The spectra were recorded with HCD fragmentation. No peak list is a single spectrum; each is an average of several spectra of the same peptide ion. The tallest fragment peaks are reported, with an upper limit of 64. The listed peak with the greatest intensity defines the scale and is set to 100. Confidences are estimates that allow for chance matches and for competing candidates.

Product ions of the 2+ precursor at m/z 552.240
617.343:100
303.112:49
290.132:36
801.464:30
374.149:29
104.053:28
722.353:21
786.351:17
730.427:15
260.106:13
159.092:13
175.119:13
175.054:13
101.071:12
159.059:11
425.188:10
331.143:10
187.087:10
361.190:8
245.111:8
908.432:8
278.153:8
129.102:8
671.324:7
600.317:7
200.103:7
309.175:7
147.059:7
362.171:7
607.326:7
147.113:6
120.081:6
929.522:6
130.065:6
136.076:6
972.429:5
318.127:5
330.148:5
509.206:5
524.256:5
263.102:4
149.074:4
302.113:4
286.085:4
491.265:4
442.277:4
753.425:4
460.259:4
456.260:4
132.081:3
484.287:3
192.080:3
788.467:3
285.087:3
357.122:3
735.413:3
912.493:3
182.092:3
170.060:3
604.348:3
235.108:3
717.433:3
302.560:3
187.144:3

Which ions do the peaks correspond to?
M immonium = 104.05, F immonium = 120.08, y1-H2O = 129.10, y1 = 147.11, W immonium = 159.09, y2 = 278.15, a2 = 290.13, b2 = 318.13, y3-CH4SO = 361.19, int(DFV) = 362.17, y3 = 425.19, y4-CH4SO = 460.26, int(DFVM[+15.9949]) = 509.21, y4 = 524.26, y5-CH4SO = 607.33, y5 = 671.32, y6-CH4SO = 722.35, y6 = 786.35, y7-CH4SO = 908.43, y7 = 972.43

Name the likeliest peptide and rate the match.
MWDFVM[+15.9949]MK
Assignment confidence: 95%
Runners-up: -

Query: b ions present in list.
b2.

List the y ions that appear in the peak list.
y1, y2, y3, y4, y5, y6 and y7.

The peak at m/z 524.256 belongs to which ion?
m/z 524.256 = y4; the last 4 residues (VMMK), charge 1+.